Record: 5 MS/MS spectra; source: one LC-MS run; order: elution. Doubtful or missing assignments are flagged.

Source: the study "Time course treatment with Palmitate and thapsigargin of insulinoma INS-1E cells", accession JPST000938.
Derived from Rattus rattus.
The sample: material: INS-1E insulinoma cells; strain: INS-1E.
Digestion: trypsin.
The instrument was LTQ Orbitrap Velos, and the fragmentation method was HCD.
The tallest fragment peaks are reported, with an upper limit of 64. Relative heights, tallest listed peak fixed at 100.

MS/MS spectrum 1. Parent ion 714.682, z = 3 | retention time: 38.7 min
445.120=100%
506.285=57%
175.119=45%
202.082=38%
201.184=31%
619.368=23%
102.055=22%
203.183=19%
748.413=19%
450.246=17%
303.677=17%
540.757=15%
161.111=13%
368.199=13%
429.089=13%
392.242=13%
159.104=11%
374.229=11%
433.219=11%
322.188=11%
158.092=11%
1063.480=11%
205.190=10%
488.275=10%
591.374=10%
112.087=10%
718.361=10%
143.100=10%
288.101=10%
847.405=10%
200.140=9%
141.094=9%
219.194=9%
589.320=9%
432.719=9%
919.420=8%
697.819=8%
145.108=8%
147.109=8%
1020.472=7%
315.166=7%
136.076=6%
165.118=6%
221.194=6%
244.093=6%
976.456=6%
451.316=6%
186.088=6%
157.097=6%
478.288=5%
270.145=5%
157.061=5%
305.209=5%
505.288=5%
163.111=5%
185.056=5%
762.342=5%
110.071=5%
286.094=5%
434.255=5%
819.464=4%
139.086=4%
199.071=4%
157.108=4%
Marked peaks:
506.29	b2
175.12	y1
619.37	b3
102.06	imm. E
748.41	b4
450.25	y3
303.68	y4(2+)
540.76	y8(2+)
368.20	y5(2+)
392.24	b1
433.22	y3-NH3
322.19	y2
158.09	y1-NH3
1063.48	y8-NH3
488.28	b2-H2O
591.37	a3
112.09	imm. R-NH3
718.36	y5-NH3
847.41	y6-NH3
589.32	y4-NH3
432.72	y6(2+)
697.82	y11(2+)
244.09	internal NE
976.46	y7-NH3
186.09	internal AN
478.29	a2
305.21	whole tag
762.34	y12(2+)
157.11	y1-H2O
Rank 1: (+304.21)-SNIEANESEEERQFR (near certain)
Modified residues: an iTRAQ 8-plex tag on the N-terminus; Observed mass: 2141.024 Da; Termini: one end was not made by the enzyme

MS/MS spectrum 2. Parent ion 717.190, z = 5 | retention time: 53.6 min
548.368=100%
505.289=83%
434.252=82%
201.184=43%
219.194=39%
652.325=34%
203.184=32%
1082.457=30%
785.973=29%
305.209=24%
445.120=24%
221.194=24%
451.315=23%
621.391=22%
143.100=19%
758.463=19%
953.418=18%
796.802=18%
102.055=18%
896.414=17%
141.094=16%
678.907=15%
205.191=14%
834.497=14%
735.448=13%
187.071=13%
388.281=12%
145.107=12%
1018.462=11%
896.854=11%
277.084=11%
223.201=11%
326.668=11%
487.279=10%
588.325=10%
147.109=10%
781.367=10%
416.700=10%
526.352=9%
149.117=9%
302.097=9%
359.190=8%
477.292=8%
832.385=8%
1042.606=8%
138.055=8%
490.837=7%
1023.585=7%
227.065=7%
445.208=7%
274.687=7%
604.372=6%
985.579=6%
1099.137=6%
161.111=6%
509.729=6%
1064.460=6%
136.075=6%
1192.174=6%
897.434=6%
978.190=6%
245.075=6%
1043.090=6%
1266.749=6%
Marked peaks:
548.37	y2
505.29	b2
434.25	b1
652.33	b3
1082.46	b7
305.21	whole tag
451.32	y1
953.42	b6
102.06	imm. E
187.07	internal GE
1018.46	b7-CH4SO
277.08	internal M(+15.99)E
487.28	b2-H2O
588.33	b3-CH4SO
781.37	b4
526.35	y4(2+)
302.10	internal EDG
477.29	a2
832.39	b5-CH4SO
490.84	y3(2+)
227.07	internal ED-H2O
274.69	y2(2+)
1064.46	b7-H2O
245.08	internal ED
Rank 1: (+304.21)-EAM(+15.99)EDGEIDGN(+0.98)K(+304.21)VTLDWAK(+304.21)PK(+304.21) at M+2 (likely); alternatively (+304.21)-EAM(+15.99)EDGEIDGNK(+304.21)VTLDWAK(+304.21)PK(+304.21) at M+3 (long shot)
The 1 Da shift has two readings: isotope or deamidation.
Observed mass: 3580.914 Da (M+2 peak)

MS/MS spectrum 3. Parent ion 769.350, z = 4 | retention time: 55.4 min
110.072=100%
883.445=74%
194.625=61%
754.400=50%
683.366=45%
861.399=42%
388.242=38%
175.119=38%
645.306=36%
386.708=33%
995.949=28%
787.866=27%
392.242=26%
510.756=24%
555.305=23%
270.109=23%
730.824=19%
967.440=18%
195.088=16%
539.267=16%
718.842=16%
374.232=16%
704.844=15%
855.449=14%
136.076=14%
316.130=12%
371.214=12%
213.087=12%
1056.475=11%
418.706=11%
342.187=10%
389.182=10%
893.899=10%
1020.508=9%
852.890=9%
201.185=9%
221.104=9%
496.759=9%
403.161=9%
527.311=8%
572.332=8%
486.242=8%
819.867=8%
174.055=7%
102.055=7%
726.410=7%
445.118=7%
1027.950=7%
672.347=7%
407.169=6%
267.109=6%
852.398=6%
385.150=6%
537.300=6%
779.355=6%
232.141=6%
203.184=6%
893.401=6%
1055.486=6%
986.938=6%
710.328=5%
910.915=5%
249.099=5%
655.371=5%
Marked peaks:
110.07	imm. H
883.45	b5
194.63	y3(2+)
754.40	b4
683.37	b3
861.40	y15-CH4SO(2+)
388.24	y3
175.12	y1
645.31	b9(2+)
386.71	y7-CH4SO(2+)
995.95	y18-CH4SO(2+)
787.87	y14-CH4SO(2+)
392.24	b1
510.76	b6(2+)
555.31	b2
270.11	internal GPD
967.44	b23(3+)
195.09	internal HG
539.27	b7(2+)
718.84	b10(2+)
855.45	a5
136.08	imm. Y
316.13	internal PW(+31.99)
371.21	y3-NH3
213.09	internal PD
418.71	y7(2+)
893.90	y15(2+) 13C
1020.51	b6
403.16	internal PW(+31.99)S
527.31	a2
486.24	y4-NH3
819.87	y14(2+)
102.06	imm. E
726.41	a4
1027.95	y18(2+)
672.35	y6-NH3
407.17	internal HGPD
267.11	internal EH
385.15	internal PW(+31.99)S-H2O
537.30	b2-H2O
893.40	y15(2+)
710.33	b10-NH3(2+)
910.92	b13-H2O(2+)
249.10	internal EH-H2O
655.37	a3
Rank 1: (+304.21)-SYQAEHGPDFPW(+31.99)SVGEDM(+15.99)SVDGRR (likely)
Observed mass: 3073.371 Da

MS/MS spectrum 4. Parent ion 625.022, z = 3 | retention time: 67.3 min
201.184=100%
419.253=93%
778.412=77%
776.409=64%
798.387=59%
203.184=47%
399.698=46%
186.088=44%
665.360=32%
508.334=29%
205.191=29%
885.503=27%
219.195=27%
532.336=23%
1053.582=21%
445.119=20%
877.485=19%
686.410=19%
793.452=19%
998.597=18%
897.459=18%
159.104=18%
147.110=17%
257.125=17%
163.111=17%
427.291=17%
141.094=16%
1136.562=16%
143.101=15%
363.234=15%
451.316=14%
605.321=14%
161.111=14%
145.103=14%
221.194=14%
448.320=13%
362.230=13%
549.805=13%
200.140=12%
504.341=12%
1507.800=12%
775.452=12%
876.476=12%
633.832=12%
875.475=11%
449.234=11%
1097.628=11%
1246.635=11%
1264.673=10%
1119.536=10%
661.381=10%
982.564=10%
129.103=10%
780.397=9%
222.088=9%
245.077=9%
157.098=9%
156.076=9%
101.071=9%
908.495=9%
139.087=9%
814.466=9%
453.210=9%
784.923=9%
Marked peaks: no assignments
Rank 1: no peptide assigned
Observed mass: 1872.044 Da

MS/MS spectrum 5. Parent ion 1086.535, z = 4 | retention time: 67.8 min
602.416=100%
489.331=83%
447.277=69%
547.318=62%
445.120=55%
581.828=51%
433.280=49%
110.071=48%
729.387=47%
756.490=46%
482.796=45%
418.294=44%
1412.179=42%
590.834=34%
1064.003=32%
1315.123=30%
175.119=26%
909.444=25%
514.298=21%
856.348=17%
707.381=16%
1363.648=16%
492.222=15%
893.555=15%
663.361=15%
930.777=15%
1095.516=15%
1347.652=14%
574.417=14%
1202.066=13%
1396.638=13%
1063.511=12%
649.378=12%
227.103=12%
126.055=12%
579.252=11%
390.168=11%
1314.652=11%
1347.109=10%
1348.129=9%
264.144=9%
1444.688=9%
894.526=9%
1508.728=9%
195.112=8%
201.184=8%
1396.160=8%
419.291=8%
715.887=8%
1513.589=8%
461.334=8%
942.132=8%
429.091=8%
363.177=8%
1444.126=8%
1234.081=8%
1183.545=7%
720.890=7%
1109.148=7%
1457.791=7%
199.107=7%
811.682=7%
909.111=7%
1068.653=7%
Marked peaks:
602.42	b3
489.33	b2
447.28	b6(2+)
547.32	b8(2+)
581.83	b9-H2O(2+)
110.07	imm. H
729.39	b11(2+)
756.49	b5
482.80	b7(2+)
418.29	b1
590.83	b9(2+)
175.12	y1
514.30	y4
492.22	internal PGHAE
893.56	b6
663.36	b10-H2O(2+)
1095.52	y17(2+)
574.42	a3
1063.51	y17-CH4SO(2+)
227.10	internal PE
579.25	internal PGHAES
390.17	internal PEY
195.11	internal PP
419.29	b1 13C
461.33	a2
363.18	internal PGHA
199.11	internal PT
Rank 1: (+304.21)-LALPGHAESYNPPPEYLPTEEERLAW(+31.99)M(+15.99)QQEPIER (long shot)
Observed mass: 4342.111 Da